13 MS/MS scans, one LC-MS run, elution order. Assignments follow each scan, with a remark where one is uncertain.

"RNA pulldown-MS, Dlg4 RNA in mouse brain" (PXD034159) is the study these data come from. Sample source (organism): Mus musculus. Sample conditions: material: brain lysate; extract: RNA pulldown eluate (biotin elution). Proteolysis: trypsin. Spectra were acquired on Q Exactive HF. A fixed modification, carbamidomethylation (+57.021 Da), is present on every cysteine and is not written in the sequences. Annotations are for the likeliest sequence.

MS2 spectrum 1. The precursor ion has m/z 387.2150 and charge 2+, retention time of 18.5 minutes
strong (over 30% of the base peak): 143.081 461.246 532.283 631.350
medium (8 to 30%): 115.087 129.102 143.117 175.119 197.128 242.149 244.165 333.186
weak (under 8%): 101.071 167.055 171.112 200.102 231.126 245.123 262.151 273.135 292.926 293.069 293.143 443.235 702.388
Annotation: 175.119 y1 | 262.151 y2 | 333.186 y3 | 461.246 y4 | 231.126 y4++ | 532.283 y5 | 631.350 y6 | 702.388 y7 | 143.081 b2 | 242.149 b3 | 245.123 y2-NH3 | 443.235 y4-H2O | 115.087 a2 | 143.117 internal AV-CO | 171.112 internal AV | 200.102 internal AQ | 101.071 immonium Q
Best hit: AAVAQASR, almost certain, 99%
Modifications: none; Theoretical neutral mass: 772.4192 Da; From protein: Unconventional myosin-XVIIIa (Myo18a, Q9JMH9); Residues whose order the peaks leave open: none

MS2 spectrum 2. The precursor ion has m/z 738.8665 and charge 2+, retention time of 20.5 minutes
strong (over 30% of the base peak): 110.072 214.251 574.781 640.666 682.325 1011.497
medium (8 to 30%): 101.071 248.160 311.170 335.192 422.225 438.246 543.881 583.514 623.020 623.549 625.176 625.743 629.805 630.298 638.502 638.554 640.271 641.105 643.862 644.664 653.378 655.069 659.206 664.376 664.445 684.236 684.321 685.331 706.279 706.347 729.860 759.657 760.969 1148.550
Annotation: 248.160 y2 | 335.192 y3 | 422.225 y4 | 1011.497 y11 | 1148.550 y12 | 574.781 y12++ | 682.325 y14++ | 629.805 y13-H2O++ | 630.298 y13-NH3++ | 311.170 b3-H2O | 729.860 prec-H2O++ | 101.071 immonium Q | 110.072 immonium H
Best hit: ISQHGGSSTSLSSTK, highly likely, 90%
Modifications: none; Theoretical neutral mass: 1475.7216 Da; From protein: Serine/threonine-protein kinase DCLK1 (Dclk1, Q9JLM8); Residues whose order the peaks leave open: S2-Q3, G5-L11, T14-K15

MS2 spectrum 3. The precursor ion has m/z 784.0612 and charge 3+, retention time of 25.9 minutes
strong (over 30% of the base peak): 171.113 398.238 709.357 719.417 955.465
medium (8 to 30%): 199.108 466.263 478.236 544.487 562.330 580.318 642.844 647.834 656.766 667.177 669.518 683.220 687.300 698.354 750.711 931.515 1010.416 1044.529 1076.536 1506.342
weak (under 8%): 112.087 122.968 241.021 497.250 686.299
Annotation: 398.238 y4 | 955.465 y9 | 478.236 y9++ | 1076.536 y21++ | 199.108 b2 | 580.318 b5 | 698.354 b14++ | 171.113 a2 | 112.087 immonium R-NH3
Best hit: TPPQRPPPQGGPGQPQGM[Oxidation]QPPGK, about even, 60%

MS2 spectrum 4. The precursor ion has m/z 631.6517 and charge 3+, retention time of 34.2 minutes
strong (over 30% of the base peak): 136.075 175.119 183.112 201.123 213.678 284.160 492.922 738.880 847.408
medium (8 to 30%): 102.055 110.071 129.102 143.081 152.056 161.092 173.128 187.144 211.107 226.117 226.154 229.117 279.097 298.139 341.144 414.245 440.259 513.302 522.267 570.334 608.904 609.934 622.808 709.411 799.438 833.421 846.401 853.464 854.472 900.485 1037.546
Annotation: 175.119 y1 | 414.245 y4 | 570.334 y6 | 799.438 y8 | 900.485 y9 | 1037.546 y10 | 738.880 y14++ | 229.117 b2 | 211.107 b2-H2O | 298.139 b3-H2O | 102.055 a1 | 201.123 a2 | 341.144 internal PQD | 110.071 immonium H
Best hit: EVSTPQDVHTTQGVPAAR, highly likely, 90%
Modifications: none; Theoretical neutral mass: 1891.9388 Da; From protein: Intermembrane lipid transfer protein VPS13C (Vps13c, Q8BX70); Residues whose order the peaks leave open: E1-V2, S3-T4, P5-V8, T11-Q12, G13-V14, P15-A17

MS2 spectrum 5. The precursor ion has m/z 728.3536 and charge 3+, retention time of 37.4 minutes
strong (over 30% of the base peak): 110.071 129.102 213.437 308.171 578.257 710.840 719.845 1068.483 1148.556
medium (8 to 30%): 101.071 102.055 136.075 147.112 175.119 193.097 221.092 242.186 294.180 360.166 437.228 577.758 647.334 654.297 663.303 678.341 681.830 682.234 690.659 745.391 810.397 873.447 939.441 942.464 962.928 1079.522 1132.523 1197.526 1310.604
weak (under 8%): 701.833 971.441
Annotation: 147.112 y1 | 647.334 y5 | 810.397 y6 | 939.441 y7 | 1068.483 y8 | 1197.526 y9 | 1310.604 y10 | 971.441 y15++ | 690.659 y16+++ | 242.186 b2 | 745.391 b6 | 873.447 b7 | 437.228 b7++ | 129.102 y1-H2O | 962.928 y15-NH3++ | 101.071 immonium Q | 102.055 immonium E | 136.075 immonium Y
Best hit: LKQM[Oxidation]EVQLEEEYEDKQK, almost certain, 99%
Modifications: oxidation on M4; Theoretical neutral mass: 2182.0464 Da; From protein: Unconventional myosin-XVIIIa (Myo18a, Q9JMH9); Residues whose order the peaks leave open: Q3-V6, E13-Q16

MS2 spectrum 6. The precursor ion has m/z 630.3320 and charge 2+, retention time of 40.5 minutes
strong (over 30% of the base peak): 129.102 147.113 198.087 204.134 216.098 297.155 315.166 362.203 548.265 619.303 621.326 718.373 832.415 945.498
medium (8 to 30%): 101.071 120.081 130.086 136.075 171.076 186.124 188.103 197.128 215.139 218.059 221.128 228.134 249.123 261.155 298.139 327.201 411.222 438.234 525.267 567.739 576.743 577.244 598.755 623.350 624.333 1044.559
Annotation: 147.113 y1 | 204.134 y2 | 261.155 y3 | 362.203 y4 | 548.265 y6 | 619.303 y7 | 718.373 y8 | 832.415 y9 | 945.498 y10 | 1044.559 y11 | 216.098 b2 | 315.166 b3 | 129.102 y1-H2O | 130.086 y1-NH3 | 186.124 y2-H2O | 198.087 b2-H2O | 297.155 b3-H2O | 298.139 b3-NH3 | 411.222 b4-NH3 | 525.267 b5-NH3 | 623.350 b6-H2O | 624.333 b6-NH3 | 101.071 a1 | 188.103 a2 | 621.326 prec-H2O++ | 228.134 internal LN | 327.201 internal VLN
Best hit: QSVLNVAGETGGK, almost certain, 99%
Modifications: none; Theoretical neutral mass: 1258.6517 Da; From protein: Sodium-dependent neutral amino acid transporter SLC6A17 (Slc6a17, Q8BJI1); Residues whose order the peaks leave open: Q1-S2, G8-E9

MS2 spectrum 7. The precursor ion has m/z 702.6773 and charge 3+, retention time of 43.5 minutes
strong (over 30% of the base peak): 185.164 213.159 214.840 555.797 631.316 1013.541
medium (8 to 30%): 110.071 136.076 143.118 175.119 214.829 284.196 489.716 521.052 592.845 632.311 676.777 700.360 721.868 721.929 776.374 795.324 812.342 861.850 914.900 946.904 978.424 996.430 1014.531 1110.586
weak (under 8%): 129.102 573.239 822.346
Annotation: 175.119 y1 | 631.316 y6 | 1013.541 y10 | 1110.586 y11 | 555.797 y11++ | 812.342 b8 | 996.430 b10 | 795.324 b8-NH3 | 978.424 b10-H2O | 489.716 b10-H2O++ | 110.071 immonium H
Best hit: QSSHSDLGPSPPTALPSSANR, highly likely, 90%
Modifications: none; Theoretical neutral mass: 2105.0138 Da; From protein: Cortactin-binding protein 2 (Cttnbp2, B9EJA2); Residues whose order the peaks leave open: Q1-G8, P9-S10, P12-L15, P16-N20

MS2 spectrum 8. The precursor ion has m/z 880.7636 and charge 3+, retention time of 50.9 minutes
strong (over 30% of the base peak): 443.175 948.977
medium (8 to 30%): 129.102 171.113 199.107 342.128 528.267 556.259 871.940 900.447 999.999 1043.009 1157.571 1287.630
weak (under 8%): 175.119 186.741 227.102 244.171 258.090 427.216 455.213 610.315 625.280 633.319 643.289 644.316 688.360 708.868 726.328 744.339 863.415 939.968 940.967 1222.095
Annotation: 175.119 y1 | 688.360 y6 | 1287.630 y11 | 644.316 y11++ | 900.447 y16++ | 948.977 y17++ | 1043.009 y19++ | 199.107 b2 | 443.175 b4 | 556.259 b5 | 643.289 b6 | 744.339 b7 | 939.968 y17-H2O++ | 625.280 b6-H2O | 726.328 b7-H2O | 171.113 a2 | 528.267 a5 | 227.102 internal PE | 258.090 internal PC | 342.128 internal PED | 455.213 internal PEDI | 610.315 internal PPEGTK
Best hit: TPEDISTPPEGTKPCLQTPVTSER, highly likely, 90%
Modifications: only the fixed ones; Theoretical neutral mass: 2639.2749 Da; From protein: Ankyrin-2 (Ank2, Q8C8R3); Residues whose order the peaks leave open: T1-P2, E3-D4, P9-K13, P14-T18, P19-E23

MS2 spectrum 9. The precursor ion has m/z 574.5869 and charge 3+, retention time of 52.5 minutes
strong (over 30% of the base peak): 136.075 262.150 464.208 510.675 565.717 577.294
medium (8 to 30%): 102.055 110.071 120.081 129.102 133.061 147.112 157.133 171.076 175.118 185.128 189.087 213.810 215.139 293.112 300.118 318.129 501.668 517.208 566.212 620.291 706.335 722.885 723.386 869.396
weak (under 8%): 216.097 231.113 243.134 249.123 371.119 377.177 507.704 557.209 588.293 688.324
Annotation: 175.118 y1 | 262.150 y2 | 377.177 y3 | 464.208 y4 | 577.294 y5 | 706.335 y6 | 869.396 y7 | 189.087 b2 | 318.129 b3 | 688.324 y6-H2O | 171.076 b2-H2O | 300.118 b3-H2O | 215.139 internal EL-CO | 243.134 internal EL | 293.112 internal YE | 102.055 immonium E | 136.075 immonium Y
Best hit: STELGSDYYELSDSR, almost certain, 99%
Modifications: none; Theoretical neutral mass: 1720.7428 Da; From protein: Microtubule-associated protein 2 (Map2, P20357); Residues whose order the peaks leave open: S1-T2, L4-Y8

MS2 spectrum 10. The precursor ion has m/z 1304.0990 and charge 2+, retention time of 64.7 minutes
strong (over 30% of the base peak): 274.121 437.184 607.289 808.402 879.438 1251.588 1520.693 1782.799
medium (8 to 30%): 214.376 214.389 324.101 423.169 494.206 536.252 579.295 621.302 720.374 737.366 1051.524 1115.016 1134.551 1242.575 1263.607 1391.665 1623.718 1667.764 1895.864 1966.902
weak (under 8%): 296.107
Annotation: 1667.764 y14 | 274.121 b2 | 437.184 b3 | 1251.588 b10-NH3
Best hit: CLYELNFTVQSKEQEKDSEM[Oxidation]L, about even, 60%

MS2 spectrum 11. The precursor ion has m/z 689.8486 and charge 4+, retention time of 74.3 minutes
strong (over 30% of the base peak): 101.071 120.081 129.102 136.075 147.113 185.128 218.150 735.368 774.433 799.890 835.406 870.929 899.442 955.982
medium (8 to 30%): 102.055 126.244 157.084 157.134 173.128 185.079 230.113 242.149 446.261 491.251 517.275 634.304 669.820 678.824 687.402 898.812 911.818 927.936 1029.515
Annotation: 147.113 y1 | 446.261 y4 | 687.402 y6 | 774.433 y7 | 129.102 b2++ | 678.824 b11++ | 735.368 b12++ | 799.890 b13++ | 835.406 b14++ | 870.929 b15++ | 669.820 b11-H2O++ | 242.149 internal LQ | 101.071 immonium Q | 102.055 immonium E
Best hit: KKHELEM[Oxidation]DLESLEAANQSLQADLK, highly likely, 90%
Modifications: oxidation on M7; Theoretical neutral mass: 2755.3698 Da; From protein: Unconventional myosin-XVIIIa (Myo18a, Q9JMH9); Residues whose order the peaks leave open: H3-S11, N16-Q17, L19-Q20, A21-L23

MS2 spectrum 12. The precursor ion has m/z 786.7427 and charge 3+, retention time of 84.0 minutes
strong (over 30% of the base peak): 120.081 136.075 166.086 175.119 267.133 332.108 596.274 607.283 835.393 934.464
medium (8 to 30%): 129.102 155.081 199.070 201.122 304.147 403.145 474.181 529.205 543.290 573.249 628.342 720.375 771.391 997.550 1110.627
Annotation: 175.119 y1 | 607.283 y5 | 304.147 y5++ | 720.375 y6 | 835.393 y7 | 934.464 y8 | 596.274 y10++ | 771.391 b7 | 997.550 b9 | 1110.627 b10 | 543.290 y5-CH4SO | 201.122 a2 | 155.081 internal GP
Best hit: EVEGLKDLLLGPCVDLPM[Oxidation]TSR, highly likely, 90%
Modifications: oxidation on M18; Theoretical neutral mass: 2357.1971 Da; From protein: Rho guanine nucleotide exchange factor 2 (Arhgef2, Q60875); Residues whose order the peaks leave open: E1-D7, P12-C13, P17-S20

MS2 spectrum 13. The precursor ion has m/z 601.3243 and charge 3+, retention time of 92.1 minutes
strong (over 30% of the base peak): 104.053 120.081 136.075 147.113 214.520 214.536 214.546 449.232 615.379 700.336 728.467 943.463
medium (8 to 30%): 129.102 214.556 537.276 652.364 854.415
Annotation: 147.113 y1 | 615.379 y5 | 728.467 y6 | 537.276 b5 | 700.336 b6 | 943.463 b9 | 129.102 y1-H2O | 854.415 b8-H2O | 104.053 immonium M | 136.075 immonium Y
Best hit: [Gln->pyro-Glu]-QARPTYATAMLQNLLK, highly likely, 90%
Modifications: cyclisation to pyroglutamate on the N-terminus; Theoretical neutral mass: 1800.9556 Da; From protein: Unconventional myosin-VI (Myo6, Q64331); Residues whose order the peaks leave open: Q1-T5, A7-A9, Q12-L15